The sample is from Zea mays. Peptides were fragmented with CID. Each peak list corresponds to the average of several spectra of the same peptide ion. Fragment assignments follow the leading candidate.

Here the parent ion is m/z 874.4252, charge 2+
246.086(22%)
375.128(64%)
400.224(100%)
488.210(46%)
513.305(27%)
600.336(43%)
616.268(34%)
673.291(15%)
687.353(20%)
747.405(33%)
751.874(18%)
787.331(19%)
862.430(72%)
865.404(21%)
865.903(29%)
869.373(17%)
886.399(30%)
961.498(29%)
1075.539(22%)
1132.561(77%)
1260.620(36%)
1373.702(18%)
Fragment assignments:
246.09	b2
375.13	b3
400.22	y3
488.21	b4
513.31	y4
600.34	y5
616.27	b5
673.29	b6
687.35	y12^2
747.41	y6
751.87	y13^2
787.33	b7
862.43	y7
865.40	prec-18^2
865.90	prec-17^2
869.37	b8-17
886.40	b8
961.50	y8
1075.54	y9
1132.56	y10
1260.62	y11
1373.70	y12
Ranking:
* NMELQGNVDFSLPQR	very strong
Mods: none; Explained intensity: 100%; Cleavages seen: 11 of 14